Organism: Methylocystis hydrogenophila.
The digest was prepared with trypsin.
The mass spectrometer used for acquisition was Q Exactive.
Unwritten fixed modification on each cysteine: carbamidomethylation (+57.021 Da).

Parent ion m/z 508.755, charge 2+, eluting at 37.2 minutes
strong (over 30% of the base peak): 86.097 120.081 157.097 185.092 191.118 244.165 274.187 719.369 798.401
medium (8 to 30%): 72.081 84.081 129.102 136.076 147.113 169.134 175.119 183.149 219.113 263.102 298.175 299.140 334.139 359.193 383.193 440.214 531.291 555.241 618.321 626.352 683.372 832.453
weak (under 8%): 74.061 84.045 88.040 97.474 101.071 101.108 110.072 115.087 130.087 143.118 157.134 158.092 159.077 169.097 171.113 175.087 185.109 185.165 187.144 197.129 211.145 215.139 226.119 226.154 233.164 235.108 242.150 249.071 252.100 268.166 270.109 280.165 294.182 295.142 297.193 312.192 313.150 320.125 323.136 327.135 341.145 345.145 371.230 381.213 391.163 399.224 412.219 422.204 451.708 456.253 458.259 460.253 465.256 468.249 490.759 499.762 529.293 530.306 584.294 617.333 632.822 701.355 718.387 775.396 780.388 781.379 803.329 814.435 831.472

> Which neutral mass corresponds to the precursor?
Computed: 1015.495 Da. Method: (m/z − 1.00728) × 2.

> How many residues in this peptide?
The peptide is 10 residues long.

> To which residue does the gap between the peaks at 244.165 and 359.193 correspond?
Gap: 115.028 | Match: aspartate (D) | Residue mass: 115.027

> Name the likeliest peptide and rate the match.
AFDGPAVDPK
Estimated confidence: 99%

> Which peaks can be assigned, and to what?
191.118: a2, 120.081: imm(F), 244.165: y2, 798.401: y8, 219.113: b2, 683.372: y7, 383.193: internal-PAVD, 626.352: y6, 147.113: y1, 129.102: y1-H2O, 72.081: imm(V), 263.102: internal-FD, 84.081: imm(K-NH3), 359.193: y3, 334.139: b3, 341.145: internal-DGPA, 226.154: y2-H2O, 88.040: imm(D), 130.087: y1-NH3, 143.118: internal-AV-CO, 270.109: internal-DGP, 320.125: internal-FDG, 169.097: internal-PA, 458.259: y4, 226.119: internal-GPA, 235.108: internal-FD-CO, 268.166: internal-PAV, 780.388: y8-H2O, 391.163: b4, 101.108: imm(K), 781.379: y8-NH3, 529.293: y5, 171.113: internal-AV

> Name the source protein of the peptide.
Invasion associated locus B family protein (F7D13_10325, A0ABX6EML4, Methylocystis rosea), residues 186 to 195 (shared; other genes: 1).

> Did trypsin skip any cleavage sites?
No missed cleavages.